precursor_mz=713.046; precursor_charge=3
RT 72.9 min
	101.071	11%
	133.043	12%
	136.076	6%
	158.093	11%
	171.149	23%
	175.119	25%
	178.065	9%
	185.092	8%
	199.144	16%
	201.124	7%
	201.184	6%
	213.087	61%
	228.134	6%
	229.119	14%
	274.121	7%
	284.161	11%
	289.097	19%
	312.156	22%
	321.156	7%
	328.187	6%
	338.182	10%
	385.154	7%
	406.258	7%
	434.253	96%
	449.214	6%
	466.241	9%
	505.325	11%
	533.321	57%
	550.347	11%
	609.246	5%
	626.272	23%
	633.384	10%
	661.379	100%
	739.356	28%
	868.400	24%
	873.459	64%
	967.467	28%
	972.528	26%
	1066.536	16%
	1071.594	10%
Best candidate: [iTRAQ8plex]-EVQPDVVVVELC[Carbamidomethyl]QYR 99%
Elemental formula: C87[13C]7H153N24[15N]O29S
Theoretical neutral mass: 2136.1192 Da
Bonds covered: 13 of 14
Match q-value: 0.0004
Stretches of unproven order: P4-D5
Ions assigned: 661.379: b3; 434.253: b1; 873.459: b5; 213.087: int(PD); 533.321: b2; 739.356: y5; 967.467: y7; 972.528: b6; 175.119: y1; 868.400: y6; 171.149: int(VV-CO); 626.272: y4; 312.156: int(PDV); 289.097: int(C[Carbamidomethyl]Q); 199.144: int(VV); 1066.536: y8; 229.119: int(VE); 133.043: Imm-C(cam); 101.071: Imm-Q; 158.093: y1-NH3; 505.325: a2; 338.182: y2; 1071.594: b7; 633.384: a3; 466.241: y3; 185.092: int(PD-CO); 321.156: y2-NH3; 274.121: int(LC[Carbamidomethyl]); 406.258: a1; 201.124: int(VE-CO); 328.187: int(VVE); 449.214: y3-NH3; 228.134: int(VQ); 136.076: Imm-Y; 609.246: y4-NH3

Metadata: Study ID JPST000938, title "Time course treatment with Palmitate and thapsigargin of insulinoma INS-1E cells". Sample from Rattus rattus. Recorded for this sample: material: INS-1E insulinoma cells; strain: INS-1E. Protein digestion was performed with trypsin. MS instrument: LTQ Orbitrap Velos | fragmentation: HCD.